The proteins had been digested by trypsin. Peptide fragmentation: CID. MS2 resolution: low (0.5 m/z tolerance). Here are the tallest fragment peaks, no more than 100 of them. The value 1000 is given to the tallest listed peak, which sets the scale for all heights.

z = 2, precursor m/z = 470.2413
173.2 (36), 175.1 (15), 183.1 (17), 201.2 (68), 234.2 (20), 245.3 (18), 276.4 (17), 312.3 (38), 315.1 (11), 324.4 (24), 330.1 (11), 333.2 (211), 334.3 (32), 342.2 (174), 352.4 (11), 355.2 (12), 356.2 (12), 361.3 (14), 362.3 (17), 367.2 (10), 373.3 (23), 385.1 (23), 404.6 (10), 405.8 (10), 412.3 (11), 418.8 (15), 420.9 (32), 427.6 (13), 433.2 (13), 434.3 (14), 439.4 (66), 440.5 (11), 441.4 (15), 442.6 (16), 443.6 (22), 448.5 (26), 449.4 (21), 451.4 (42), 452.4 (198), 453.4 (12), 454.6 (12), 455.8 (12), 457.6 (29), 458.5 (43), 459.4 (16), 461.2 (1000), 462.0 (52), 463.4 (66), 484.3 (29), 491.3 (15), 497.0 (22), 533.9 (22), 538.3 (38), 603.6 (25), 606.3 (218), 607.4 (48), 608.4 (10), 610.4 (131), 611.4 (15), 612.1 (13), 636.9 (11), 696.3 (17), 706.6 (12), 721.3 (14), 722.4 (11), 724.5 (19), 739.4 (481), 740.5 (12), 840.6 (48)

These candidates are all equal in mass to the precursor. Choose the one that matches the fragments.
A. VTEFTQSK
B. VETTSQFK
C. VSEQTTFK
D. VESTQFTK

Candidate A: VTEFTQSK. Per candidate, the matched b and y ions number 10 for A, 5 for B, 3 for C and 4 for D.

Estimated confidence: almost certain, 99%
Interpreted peaks:
* 463.4 = y4
* 610.4 = y5
* 739.4 = y6
* 840.6 = y7
* 420.9 = y7^2
* 201.2 = b2
* 312.3 = b3-18
* 173.2 = a2
* 461.2 = precursor-18^2
* 611.4 = y5 isotope
* 740.5 = y6 isotope